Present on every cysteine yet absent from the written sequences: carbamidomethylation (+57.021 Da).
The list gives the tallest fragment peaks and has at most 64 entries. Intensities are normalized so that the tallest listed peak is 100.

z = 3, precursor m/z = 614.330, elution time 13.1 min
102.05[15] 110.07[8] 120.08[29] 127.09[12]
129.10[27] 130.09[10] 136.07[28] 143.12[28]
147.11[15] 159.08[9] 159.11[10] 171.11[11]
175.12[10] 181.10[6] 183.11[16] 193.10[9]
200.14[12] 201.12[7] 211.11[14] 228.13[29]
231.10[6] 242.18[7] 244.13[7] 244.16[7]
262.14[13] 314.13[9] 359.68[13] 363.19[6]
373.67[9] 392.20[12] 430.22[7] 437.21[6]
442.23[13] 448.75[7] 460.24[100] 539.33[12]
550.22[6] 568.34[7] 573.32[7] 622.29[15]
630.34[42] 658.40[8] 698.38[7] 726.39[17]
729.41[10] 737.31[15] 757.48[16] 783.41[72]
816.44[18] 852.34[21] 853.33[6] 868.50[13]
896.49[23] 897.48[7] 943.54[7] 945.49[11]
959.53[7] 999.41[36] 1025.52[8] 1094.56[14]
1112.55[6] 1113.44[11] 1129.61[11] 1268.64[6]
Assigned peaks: 147.11 y1 | 262.14 y2 | 363.19 y3 | 460.24 y4 | 573.32 y5 | 630.34 y6 | 729.41 y7 | 816.44 y8 | 945.49 y9 | 726.39 b7 | 783.41 b8 | 392.20 b8^2 | 896.49 b9 | 448.75 b9^2 | 1025.52 b10 | 1112.55 b11 | 1268.64 b13 | 129.10 y1-18 | 130.09 y1-17 | 244.13 y2-18 | 442.23 y4-18 | 1094.56 b11-18 | 868.50 a9 | 143.12 internal-GL-28 | 171.11 internal-GL | 228.13 internal-GLG | 314.13 internal-PTD | 102.05 imm(E)
Best candidate: RPNTSGLGLESVGIPTDK (almost certain)
PTMs: none; Formula: C78H133N23O28; Calculated mass: 1839.9690 Da; Share of listed intensity explained: 57%; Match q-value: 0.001; Source protein: Dihydrolipoyl dehydrogenase, mitochondrial (lpd, Q54EW8); Location: 296-313; Taxon: Dictyostelium discoideum; Measured neutral mass: 1839.968 Da

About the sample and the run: The study covers Dictyostelium discoideum and Salmonella enterica subsp. enterica serovar Typhimurium str. 14028S. Recorded for this sample: fraction: gel slice 6. The proteins were cleaved with trypsin. Measured on Q Exactive (HCD).